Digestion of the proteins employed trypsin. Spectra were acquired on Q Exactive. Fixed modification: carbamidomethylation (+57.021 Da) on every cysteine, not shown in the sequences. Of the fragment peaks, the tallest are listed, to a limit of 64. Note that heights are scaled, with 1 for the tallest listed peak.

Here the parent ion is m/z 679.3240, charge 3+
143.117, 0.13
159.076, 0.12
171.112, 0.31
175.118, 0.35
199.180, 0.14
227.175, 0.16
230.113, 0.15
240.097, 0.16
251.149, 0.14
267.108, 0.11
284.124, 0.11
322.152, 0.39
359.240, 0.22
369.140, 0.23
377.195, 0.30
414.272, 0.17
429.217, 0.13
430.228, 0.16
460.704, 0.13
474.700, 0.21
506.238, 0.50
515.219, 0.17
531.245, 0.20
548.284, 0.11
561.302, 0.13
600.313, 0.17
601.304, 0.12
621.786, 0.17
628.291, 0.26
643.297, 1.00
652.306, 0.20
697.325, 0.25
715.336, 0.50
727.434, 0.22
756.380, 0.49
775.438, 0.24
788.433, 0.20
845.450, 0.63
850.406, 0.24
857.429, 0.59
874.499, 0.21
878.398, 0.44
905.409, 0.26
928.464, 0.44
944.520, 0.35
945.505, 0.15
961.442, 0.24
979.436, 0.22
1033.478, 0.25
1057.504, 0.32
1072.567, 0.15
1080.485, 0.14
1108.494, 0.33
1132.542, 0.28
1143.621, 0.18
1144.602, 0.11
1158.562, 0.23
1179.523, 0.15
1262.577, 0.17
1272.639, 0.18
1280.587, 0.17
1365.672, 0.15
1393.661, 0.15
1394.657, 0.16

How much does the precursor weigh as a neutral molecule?
In daltons, 2034.950, from (m/z − 1.00728) × 3.

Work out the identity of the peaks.
m/z 175.118: y1+ +R
m/z 377.195: y3+ +AM
m/z 506.238: y4+ +E
m/z 643.297: y5+ +H
m/z 322.152: y5++
m/z 756.380: y6+ +L
m/z 857.429: y7+ +T
m/z 429.217: y7++
m/z 928.464: y8+ +A
m/z 1057.504: y9+ +E
m/z 1158.562: y10+ +T
m/z 515.219: b4+
m/z 715.336: b6+ +LS
m/z 878.398: b7+ +Y
m/z 979.436: b8+ +T
m/z 1108.494: b9+ +E
m/z 1179.523: b10+ +A
m/z 1393.661: b12+ +TL
m/z 697.325: b12++
m/z 652.306: y11-H2O++
m/z 961.442: b8-H2O+
m/z 850.406: a7+
m/z 251.149: LH internal
m/z 267.108: HE internal
m/z 1394.657: b12+ isotope

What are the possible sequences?
DRENLSYTEATLHEAMR
How sure: secure